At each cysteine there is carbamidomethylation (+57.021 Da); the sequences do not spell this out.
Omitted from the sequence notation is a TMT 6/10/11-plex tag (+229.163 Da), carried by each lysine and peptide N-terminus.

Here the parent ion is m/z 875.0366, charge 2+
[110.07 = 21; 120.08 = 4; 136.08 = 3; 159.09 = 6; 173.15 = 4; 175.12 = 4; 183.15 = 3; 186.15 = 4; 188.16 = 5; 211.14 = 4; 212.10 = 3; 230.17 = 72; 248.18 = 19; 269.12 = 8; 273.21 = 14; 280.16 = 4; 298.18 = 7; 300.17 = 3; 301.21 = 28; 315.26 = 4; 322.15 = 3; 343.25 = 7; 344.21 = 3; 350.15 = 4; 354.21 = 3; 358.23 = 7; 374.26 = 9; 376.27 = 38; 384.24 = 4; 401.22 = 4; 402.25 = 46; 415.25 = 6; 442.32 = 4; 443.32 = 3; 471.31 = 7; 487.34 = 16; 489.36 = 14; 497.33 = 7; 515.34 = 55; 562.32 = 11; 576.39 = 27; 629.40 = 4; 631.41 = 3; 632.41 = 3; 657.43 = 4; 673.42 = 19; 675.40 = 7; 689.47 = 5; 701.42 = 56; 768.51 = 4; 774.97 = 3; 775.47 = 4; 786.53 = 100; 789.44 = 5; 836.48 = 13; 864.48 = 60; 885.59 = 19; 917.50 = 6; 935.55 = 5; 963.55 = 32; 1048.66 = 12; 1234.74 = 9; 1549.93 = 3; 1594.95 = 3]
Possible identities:
* ATLWYVPLSLK - very high, 99%
PTMs: only the fixed ones
Molecular formula: C80[13C]8H139N15[15N]2O19
Calculated mass: 1748.0642 Da
Backbone bonds with an ion: 10 of 10
Organism: Mus musculus
Observed mass: 1748.059 Da
Peak annotations:
[110.07 = 21 <none>; 120.08 = 4 <none>; 136.08 = 3 <imm Y>; 159.09 = 6 <imm W>; 173.15 = 4 <none>; 175.12 = 4 <none>; 183.15 = 3 <int. PL-CO>; 186.15 = 4 <none>; 188.16 = 5 <none>; 211.14 = 4 <int. PL>; 212.10 = 3 <none>; 230.17 = 72 <whole tag>; 248.18 = 19 <none>; 269.12 = 8 <none>; 273.21 = 14 <a1>; 280.16 = 4 <int. PLS-H2O>; 298.18 = 7 <int. PLS>; 300.17 = 3 <int. LW>; 301.21 = 28 <b1>; 315.26 = 4 <none>; 322.15 = 3 <int. WY-CO>; 343.25 = 7 <none>; 344.21 = 3 <none>; 350.15 = 4 <int. WY>; 354.21 = 3 <none>; 358.23 = 7 <none>; 374.26 = 9 <a2>; 376.27 = 38 <y1>; 384.24 = 4 <b2-H2O>; 401.22 = 4 <int. TLW>; 402.25 = 46 <b2>; 415.25 = 6 <none>; 442.32 = 4 <none>; 443.32 = 3 <none>; 471.31 = 7 <none>; 487.34 = 16 <a3>; 489.36 = 14 <y2>; 497.33 = 7 <b3-H2O>; 515.34 = 55 <b3>; 562.32 = 11 <none>; 576.39 = 27 <y3>; 629.40 = 4 <none>; 631.41 = 3 <none>; 632.41 = 3 <none>; 657.43 = 4 <none>; 673.42 = 19 <a4>; 675.40 = 7 <none>; 689.47 = 5 <y4>; 701.42 = 56 <b4>; 768.51 = 4 <y5-H2O>; 774.97 = 3 <none>; 775.47 = 4 <none>; 786.53 = 100 <y5>; 789.44 = 5 <none>; 836.48 = 13 <a5>; 864.48 = 60 <b5>; 885.59 = 19 <y6>; 917.50 = 6 <none>; 935.55 = 5 <a6>; 963.55 = 32 <b6>; 1048.66 = 12 <y7>; 1234.74 = 9 <y8>; 1549.93 = 3 <none>; 1594.95 = 3 <none>]

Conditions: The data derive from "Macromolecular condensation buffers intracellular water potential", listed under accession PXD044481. The biological material was derived from Mus musculus. Conditions of this sample: material: primary lung fibroblasts; tmt channels: control, hypoosmotic, hyperosmotic, low temperature, high temperature (duplicates) mixed in one run. The enzyme used for digestion was trypsin. Peptides were fragmented with HCD and the spectra were recorded on Q Exactive.